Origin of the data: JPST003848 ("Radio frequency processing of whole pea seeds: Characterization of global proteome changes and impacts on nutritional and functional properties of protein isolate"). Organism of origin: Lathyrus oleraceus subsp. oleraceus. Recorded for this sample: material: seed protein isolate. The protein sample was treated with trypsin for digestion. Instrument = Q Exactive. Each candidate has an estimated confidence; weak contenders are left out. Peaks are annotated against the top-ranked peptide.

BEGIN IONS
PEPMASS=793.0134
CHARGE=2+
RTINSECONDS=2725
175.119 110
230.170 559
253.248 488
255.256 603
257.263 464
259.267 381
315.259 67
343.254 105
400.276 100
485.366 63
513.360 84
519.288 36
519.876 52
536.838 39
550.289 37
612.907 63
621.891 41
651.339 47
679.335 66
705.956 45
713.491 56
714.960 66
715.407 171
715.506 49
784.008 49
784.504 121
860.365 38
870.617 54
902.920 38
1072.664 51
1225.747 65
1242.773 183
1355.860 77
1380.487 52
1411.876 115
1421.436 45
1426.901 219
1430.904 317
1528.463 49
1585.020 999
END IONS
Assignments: y1 = 175.119, y5 = 519.288, y7 = 715.407, y8 = 1072.664, y8^2+ = 536.838, y10 = 1242.773, y10^2+ = 621.891, b1 = 343.254, b2 = 400.276, b3 = 513.360, b4 = 870.617, b8^2+ = 612.907, b10^2+ = 705.956, y10-NH3 = 1225.747, a1 = 315.259, a3 = 485.366, prec-H2O^2+ = 784.008, prec-NH3^2+ = 784.504, prec = 1585.020, cleaved tag = 230.170
Leading candidate: (tmt)-LGLK(tmt)PVTGVSR - very high, 99%
Formula: C66[13C]8H131N17[15N]2O18; Precursor mass error: -0.4 ppm; Intensity explained: 48%; Bond coverage: 7 of 10; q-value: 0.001; Protein match: NAC-A/B domain-containing protein (KIW84_052230, A0A9D5AEM8); Protein positions: 94-104; Organism: Pisum sativum